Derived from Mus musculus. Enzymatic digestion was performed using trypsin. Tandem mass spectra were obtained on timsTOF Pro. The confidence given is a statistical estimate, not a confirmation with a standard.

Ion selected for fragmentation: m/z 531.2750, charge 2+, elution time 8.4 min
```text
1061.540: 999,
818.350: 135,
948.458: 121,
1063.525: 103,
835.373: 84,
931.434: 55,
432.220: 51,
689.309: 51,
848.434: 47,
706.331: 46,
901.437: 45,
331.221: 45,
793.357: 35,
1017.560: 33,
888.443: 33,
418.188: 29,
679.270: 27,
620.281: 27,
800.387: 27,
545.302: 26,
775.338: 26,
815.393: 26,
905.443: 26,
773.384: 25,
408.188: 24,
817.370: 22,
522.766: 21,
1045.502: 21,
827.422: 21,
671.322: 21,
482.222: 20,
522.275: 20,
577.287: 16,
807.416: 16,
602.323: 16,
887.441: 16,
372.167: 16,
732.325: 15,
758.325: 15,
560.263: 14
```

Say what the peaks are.
mz,ion
331.221,y2
418.188,y6 2+
522.275,precursor-H2O 2+
522.766,precursor-NH3 2+
560.263,y4-NH3
577.287,y4
689.309,y5-NH3
706.331,y5
817.370,y6-H2O
818.350,y6-NH3
835.373,y6
931.434,y7-NH3
948.458,y7
1061.540,precursor

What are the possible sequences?
IIEEMDRR
Chance of being right: 0.99

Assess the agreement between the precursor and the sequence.
Calculated m/z: 531.2740; error: +1.8 ppm.